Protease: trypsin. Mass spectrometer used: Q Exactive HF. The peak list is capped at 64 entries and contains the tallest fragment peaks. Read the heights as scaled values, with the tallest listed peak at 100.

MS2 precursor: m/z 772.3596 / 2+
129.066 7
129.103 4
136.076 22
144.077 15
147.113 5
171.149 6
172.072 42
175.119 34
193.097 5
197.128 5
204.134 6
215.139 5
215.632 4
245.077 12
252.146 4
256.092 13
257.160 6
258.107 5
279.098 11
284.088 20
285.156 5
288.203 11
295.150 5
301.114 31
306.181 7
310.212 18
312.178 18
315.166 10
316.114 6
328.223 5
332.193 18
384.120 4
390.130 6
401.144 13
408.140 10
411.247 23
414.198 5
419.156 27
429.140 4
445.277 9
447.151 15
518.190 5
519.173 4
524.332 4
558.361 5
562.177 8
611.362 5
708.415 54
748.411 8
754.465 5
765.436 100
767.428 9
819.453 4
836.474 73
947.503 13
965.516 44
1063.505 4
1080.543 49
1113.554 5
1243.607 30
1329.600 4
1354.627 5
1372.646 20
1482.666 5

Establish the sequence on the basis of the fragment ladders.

The precursor m/z of 772.3596 at charge 2+ translates to a neutral mass of 1542.705 Da.

We read the y series from the C-terminus, starting from water plus a proton (19.018):
y1 175.119: +156.101 = R
y2 312.178: +137.059 = H
y3 411.247: +99.069 = V
y4 524.332: +113.085 = L/I
y5 611.362: +87.030 = S
y6 708.415: +97.053 = P
y7 765.436: +57.021 = G
y8 836.474: +71.038 = A
y9 965.516: +129.042 = E
y10 1080.543: +115.027 = D
y11 1243.607: +163.064 = Y
y12 1372.646: +129.039 = E
MH+ - last y ion: 171.07 = a gap, perhaps G + N

The b series goes from the N-terminus, and its starting value is a proton (1.007):
b? 172.072: +171.065 = a gap, perhaps G + N
b? 301.114: +129.042 = E

What the steps support is [171.065 Da]EYDEAGPSLVHR; they leave the rest open. Each L may be isoleucine.

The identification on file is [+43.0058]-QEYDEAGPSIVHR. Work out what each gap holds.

171.065: [+43.0058]-Q, 171.064 by calculation
Its calculated mass is 1542.706 Da, and the precursor gives 1542.705.

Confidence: very likely
Peak assignments:
y7+: 765.436
y8+: 836.474
y6+: 708.415
y10+: 1080.543
y9+: 965.516
b1+: 172.072
y1+: 175.119
b2+: 301.114
y11+: 1243.607
y3+: 411.247
imm Y: 136.076
b2-NH3+: 284.088
y12+: 1372.646
y2+: 312.178
a1+: 144.077
b3-NH3+: 447.151
y9-H2O+: 947.503
internal DE: 245.077
internal YD: 279.098
internal EYD: 408.140
y7-NH3+: 748.411
b4-NH3+: 562.177
internal AG: 129.066
internal EYD-H2O: 390.130
internal DEA: 316.114
y2-NH3+: 295.150
internal EAG: 258.107
y5+: 611.362
y12-H2O+: 1354.627
y4+: 524.332
y8-NH3+: 819.453